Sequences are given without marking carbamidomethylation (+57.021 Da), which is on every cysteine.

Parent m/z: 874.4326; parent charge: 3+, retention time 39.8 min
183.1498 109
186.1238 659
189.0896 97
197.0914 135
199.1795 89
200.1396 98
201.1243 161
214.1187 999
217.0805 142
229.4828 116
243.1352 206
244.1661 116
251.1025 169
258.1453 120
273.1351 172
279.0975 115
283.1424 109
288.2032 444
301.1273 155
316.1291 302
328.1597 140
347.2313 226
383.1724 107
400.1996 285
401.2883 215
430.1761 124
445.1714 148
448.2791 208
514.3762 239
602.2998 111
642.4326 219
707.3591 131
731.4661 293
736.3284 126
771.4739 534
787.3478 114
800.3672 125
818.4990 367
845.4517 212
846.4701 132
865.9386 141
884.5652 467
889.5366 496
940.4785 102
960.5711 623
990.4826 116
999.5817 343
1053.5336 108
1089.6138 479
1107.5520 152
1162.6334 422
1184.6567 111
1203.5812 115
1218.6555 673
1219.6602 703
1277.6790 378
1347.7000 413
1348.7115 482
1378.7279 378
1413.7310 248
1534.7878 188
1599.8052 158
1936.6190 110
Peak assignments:
186.1238 a2
197.0914 b2-NH3
214.1187 b2
258.1453 int GTV
288.2032 y2
328.1597 b3
401.2883 y3
514.3762 y4
642.4326 y5
736.3284 b7
771.4739 y6
884.5652 y7
999.5817 y8
1162.6334 y9
1277.6790 y10
1378.7279 y11
Sequence: NVNSYGTVSTGYTDYDLEQIILR (99%)
Mods: none
Precursor mass error: +3.9 ppm

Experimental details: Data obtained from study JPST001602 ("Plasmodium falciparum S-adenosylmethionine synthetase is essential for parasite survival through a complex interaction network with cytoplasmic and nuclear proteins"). Experimental condition: organism: Plasmodium falciparum; strain: NF54; extract: streptavidin pull-down of biotinylated proteins; method: nanoLC-MS/MS Orbitrap Exploris 480 DDA positive mode. Protease used: trypsin. Fragmentation type: HCD.